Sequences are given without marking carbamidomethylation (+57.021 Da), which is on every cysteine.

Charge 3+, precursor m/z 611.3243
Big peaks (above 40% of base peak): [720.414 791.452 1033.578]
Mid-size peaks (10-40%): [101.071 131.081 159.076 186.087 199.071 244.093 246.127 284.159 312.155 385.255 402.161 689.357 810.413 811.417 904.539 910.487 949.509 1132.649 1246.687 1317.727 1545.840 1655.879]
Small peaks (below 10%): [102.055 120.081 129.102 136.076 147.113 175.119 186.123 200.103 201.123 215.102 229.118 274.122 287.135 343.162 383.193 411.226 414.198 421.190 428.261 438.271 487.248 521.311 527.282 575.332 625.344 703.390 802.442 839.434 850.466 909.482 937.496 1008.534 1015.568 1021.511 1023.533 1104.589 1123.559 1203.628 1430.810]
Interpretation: SAQDIANVELAPTHPIR, probability 99%
PTMs: none; Molecular formula: C79H130N24O26; Calculated monoisotopic mass: 1830.9588 Da; Matched intensity: 61%; Backbone bonds with an ion: 12 of 16; From protein: 14-3-3 a-1 protein (14-3-3 a-1, Q75ZE5); Protein positions: 156-172
Matched peaks: y(1) at 175.119; y(3) at 385.255; y(6) at 720.414; y(7) at 791.452; y(8) at 904.539; y(9) at 1033.578; y(10) at 1132.649; y(11) at 1246.687; y(12) at 1317.727; y(13) at 1430.810; y(14) at 1545.840; b(2) at 159.076; b(3) at 287.135; b(4) at 402.161; y(6)-NH3 at 703.390; y(9)-H2O at 1015.568; y(15)-H2O at 1655.879; a(2) at 131.081; int AN at 186.087; int AQ at 200.103; int DI-CO at 201.123; int DI at 229.118; int QD at 244.093; int NVE at 343.162; int ELAP at 411.226; int DIAN at 414.198; Imm-Q at 101.071; Imm-E at 102.055

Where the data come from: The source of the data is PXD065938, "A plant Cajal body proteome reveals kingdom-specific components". Biological source: Nicotiana benthamiana. Conditions of this sample: material: leaf nuclear fractions and isolated Cajal bodies; extract: fluorescence-activated sorted nuclei and particles, crosslink reversed; method: label-free, Orbitrap Exploris 480, top20 HCD; pooled peak list. The protease here was trypsin. These are deconvoluted peaks, so an ion of higher charge, the precursor included, can appear at its 1+ m/z.